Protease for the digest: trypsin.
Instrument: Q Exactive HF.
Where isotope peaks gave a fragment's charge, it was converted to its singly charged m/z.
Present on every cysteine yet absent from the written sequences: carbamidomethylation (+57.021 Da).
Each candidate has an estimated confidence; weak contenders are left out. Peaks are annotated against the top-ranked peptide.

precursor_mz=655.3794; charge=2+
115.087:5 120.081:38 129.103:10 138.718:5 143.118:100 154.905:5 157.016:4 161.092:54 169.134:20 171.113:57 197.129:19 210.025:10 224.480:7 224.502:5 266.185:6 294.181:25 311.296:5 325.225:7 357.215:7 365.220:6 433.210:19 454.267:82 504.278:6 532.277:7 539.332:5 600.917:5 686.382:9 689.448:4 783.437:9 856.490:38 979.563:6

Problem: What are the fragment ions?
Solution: 161.092 is y2, 357.215 is y4, 454.267 is y5, 171.113 is b2, 433.210 is b4, 532.277 is b5, 856.490 is b8, 143.118 is a2, 169.134 is int PV-CO, 197.129 is int PV, 294.181 is int PVP, 325.225 is int VKP, 365.220 is int PPVA, 120.081 is imm. F

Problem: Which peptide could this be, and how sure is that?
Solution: AVFDVKPVPPVAA (confident, 99%)

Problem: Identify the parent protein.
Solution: V-type proton ATPase subunit G (BJF96_g1553, A0A2J8DPF1), residues 103 to 115.